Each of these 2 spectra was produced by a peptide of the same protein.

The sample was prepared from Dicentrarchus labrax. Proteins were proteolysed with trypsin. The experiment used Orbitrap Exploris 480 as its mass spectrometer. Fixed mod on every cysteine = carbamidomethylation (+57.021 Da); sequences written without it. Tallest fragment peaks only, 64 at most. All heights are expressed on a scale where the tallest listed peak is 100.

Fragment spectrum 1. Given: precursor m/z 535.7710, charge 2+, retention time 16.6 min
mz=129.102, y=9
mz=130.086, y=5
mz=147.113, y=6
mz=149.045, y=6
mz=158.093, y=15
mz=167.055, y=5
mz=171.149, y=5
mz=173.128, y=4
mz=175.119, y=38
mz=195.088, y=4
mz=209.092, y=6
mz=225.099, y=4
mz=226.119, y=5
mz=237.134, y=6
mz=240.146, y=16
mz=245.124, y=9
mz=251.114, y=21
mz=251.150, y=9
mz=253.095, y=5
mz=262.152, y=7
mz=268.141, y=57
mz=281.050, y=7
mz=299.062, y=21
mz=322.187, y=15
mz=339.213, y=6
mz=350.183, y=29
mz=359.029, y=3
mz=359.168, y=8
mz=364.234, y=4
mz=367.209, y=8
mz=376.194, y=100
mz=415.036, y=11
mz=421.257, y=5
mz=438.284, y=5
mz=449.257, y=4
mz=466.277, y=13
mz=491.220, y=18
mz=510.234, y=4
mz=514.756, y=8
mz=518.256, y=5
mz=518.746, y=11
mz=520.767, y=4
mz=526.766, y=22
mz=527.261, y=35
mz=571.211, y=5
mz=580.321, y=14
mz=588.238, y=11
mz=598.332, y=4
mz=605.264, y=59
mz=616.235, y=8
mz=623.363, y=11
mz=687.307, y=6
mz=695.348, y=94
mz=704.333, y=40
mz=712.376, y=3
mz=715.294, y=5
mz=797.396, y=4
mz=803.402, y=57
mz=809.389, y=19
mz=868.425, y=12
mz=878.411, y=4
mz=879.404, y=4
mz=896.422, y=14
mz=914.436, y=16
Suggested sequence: (pyro)-QRVVNDNSR (near certain, 99%)
Peak labels: y(1) +R (175.119); y(2) +S (262.152); y(3) +N (376.194); y(4) +D (491.220); y(5) +N (605.264); y(6) +V (704.333); y(7) +V (803.402); b(2) +(pyro)-QR (268.141); b(3) +V (367.209); b(4) +V (466.277); b(5) +N (580.321); b(6) +D (695.348); b(7) +N (809.389); b(8) +S (896.422); y(1)-17 (158.093); y(2)-17 (245.124); y(3)-17 (359.168); y(5)-17 (588.238); y(6)-17 (687.307); b(2)-17 (251.114); b(3)-17 (350.183); b(8)-18 (878.411); b(8)-17 (879.404); a(2) (240.146); a(3) (339.213); a(4) (438.284); a(8) (868.425); precursor-18^2+ (526.766); precursor-17^2+ (527.261)

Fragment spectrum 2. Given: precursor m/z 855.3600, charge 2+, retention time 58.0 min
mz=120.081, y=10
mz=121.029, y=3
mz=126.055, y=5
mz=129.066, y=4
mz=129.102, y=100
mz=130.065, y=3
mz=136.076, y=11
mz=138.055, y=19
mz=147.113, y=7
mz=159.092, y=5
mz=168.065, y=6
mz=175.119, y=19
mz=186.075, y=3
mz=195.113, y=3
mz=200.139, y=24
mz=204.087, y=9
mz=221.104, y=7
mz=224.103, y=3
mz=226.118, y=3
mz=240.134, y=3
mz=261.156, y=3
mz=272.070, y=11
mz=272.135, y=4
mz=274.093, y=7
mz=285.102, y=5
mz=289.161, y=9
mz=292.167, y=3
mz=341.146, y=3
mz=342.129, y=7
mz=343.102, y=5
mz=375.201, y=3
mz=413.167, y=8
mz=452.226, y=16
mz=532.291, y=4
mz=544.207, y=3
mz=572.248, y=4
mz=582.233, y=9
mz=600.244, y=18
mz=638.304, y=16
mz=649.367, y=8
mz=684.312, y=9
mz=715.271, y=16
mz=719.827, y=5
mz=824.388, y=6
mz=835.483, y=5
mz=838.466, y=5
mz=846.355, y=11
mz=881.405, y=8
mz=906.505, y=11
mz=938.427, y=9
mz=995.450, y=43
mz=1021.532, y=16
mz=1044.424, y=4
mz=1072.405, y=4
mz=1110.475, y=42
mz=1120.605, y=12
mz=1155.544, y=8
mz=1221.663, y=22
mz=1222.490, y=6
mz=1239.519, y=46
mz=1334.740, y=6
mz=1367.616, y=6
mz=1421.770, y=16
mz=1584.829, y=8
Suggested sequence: (pyro)-QCAKEDGGGWWYNR (near certain, 99%)
Peak labels: y(1) +R (175.119); y(2) +N (289.161); y(3) +Y (452.226); y(4) +W (638.304); y(5) +W (824.388); y(6) +G (881.405); y(7) +G (938.427); y(8) +G (995.450); y(9) +D (1110.475); y(10) +E (1239.519); y(11) +K (1367.616); y(11)^2+ (684.312); y(12)^2+ +A (719.827); b(2) +(pyro)-QC (272.070); b(5) +AKE (600.244); b(6) +D (715.271); b(10) (1072.405); y(2)-17 (272.135); y(10)-17 (1222.490); b(5)-18 (582.233); a(5) (572.248); a(10) (1044.424); precursor-18^2+ (846.355); internal AK (200.139); imm(Y) (136.076); imm(W) (159.092)

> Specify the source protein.
Fibrinogen beta chain (fgb, A0A8C4DSN1).

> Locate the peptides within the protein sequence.
QRVVNDNSR (162-170), QCAKEDGGGWWYNR (425-438).

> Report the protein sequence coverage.
The peptides cover 23 of the 493 residues, i.e. 5%.